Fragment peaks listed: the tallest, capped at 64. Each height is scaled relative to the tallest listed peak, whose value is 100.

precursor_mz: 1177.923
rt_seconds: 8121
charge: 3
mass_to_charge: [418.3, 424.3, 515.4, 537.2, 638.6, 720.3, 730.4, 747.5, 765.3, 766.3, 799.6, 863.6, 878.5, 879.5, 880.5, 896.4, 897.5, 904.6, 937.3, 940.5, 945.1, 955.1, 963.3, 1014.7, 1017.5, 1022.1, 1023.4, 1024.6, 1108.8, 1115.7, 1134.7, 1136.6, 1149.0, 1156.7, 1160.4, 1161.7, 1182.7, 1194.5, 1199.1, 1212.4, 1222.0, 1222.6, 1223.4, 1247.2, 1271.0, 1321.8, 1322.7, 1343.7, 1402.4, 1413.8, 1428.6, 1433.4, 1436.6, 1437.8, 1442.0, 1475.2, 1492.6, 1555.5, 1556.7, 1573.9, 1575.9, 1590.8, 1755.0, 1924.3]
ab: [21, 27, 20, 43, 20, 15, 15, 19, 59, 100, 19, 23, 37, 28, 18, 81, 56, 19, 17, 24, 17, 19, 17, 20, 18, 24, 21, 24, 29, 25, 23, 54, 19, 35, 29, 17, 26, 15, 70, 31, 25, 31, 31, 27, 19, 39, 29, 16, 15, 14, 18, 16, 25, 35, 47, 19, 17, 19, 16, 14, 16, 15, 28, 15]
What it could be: {"(pyro)-QQALINGEWLDANNGEAIDVTNPANGDKLGSVPK": "90%"}
Mods: cyclisation to pyroglutamate on the N-terminus | Chemical formula: C152H239N43O54 | Intensity explained: 16% | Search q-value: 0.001 | Protein: Succinate-semialdehyde dehydrogenase [NADP(+)] GabD (gabD, P25526) | Observed mass: 3530.747 Da
What each peak is: {"b4": 424.3, "b5": 537.2, "y24+++": 799.6, "b17++": 904.6, "y19++": 963.3, "y10": 1014.7, "b9": 1023.4, "b10": 1136.6, "y12": 1182.7, "b13": 1436.6, "b15-NH3": 1590.8}

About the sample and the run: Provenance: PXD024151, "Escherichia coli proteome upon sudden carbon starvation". This one is from Escherichia coli. Cleavage enzyme: trypsin. MS instrument: LTQ Orbitrap Elite | fragmentation: CID. Low-resolution MS/MS; allow 0.5 m/z on fragment masses.